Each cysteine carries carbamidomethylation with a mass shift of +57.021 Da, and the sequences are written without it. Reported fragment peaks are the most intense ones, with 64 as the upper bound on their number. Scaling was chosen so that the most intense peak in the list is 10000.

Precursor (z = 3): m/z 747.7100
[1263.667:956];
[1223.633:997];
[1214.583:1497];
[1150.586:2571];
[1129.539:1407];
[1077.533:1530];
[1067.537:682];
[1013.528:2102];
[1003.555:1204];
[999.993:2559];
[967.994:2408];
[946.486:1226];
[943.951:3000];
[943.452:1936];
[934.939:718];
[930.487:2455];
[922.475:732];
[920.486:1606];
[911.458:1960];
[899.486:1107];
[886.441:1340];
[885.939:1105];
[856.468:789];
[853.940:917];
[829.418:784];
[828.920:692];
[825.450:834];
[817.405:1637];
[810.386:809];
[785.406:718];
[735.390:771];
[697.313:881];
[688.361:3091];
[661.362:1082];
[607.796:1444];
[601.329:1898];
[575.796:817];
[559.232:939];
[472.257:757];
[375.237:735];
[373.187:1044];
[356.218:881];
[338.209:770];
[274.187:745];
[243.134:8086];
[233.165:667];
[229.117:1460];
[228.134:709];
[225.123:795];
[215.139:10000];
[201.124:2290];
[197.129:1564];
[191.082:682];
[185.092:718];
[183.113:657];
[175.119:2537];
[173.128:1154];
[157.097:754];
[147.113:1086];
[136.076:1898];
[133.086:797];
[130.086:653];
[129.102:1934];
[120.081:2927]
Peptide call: LEIDNSELLHM[+15.9949]LESPESLR
Posterior probability: 0.90
Close rivals: none close
Mods: oxidation on M11
Formula: C95H157N25O35S
Calculated monoisotopic mass: 2240.0995 Da
Mass error: +3.9 ppm
Cleavages seen: 13 of 18
Measured neutral mass: 2240.108 Da
Order taken from the database: L1-E2, E7-L9, P15-E16, S17-L18
Peak identities: 215.14 [a(2)] | 243.13 [b(2)] | 688.36 [y(6)] | 943.95 [y(16)++ M+1] | 1150.59 [y(10)-CH4SO] | 999.99 [y(17)++] | 175.12 [y(1)] | 930.49 [y(8)] | 967.99 [y(17)-CH4SO++] | 201.12 [internal SL] | 1013.53 [y(9)-CH4SO] | 911.46 [y(16)-CH4SO++] | 943.45 [y(16)++] | 601.33 [y(5)] | 817.41 [y(7)] | 1077.53 [y(9)] | 1214.58 [y(10)] | 229.12 [internal ID] | 607.80 [y(10)++] | 886.44 [y(15)++ M+1] | 173.13 [internal SL-CO] | 885.94 [y(15)++] | 1263.67 [y(11)-CH4SO] | 853.94 [y(15)-CH4SO++] | 356.22 [b(3)] | 575.80 [y(10)-CH4SO++] | 225.12 [b(2)-H2O] | 829.42 [y(14)++ M+1] | 338.21 [b(3)-H2O] | 157.10 [internal SP-CO] | 375.24 [y(3)] | 185.09 [internal SP] | 785.41 [y(13)++] | 934.94 [y(16)-NH3++] | 828.92 [y(14)++] | 183.11 [internal SL-H2O]

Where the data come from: Species: Homo sapiens. Recorded for this sample: run type: fraction series; strain: HEK293; material: cells; dose: 250 µg peptide; fraction: 01. For these spectra the fragmentation method was HCD.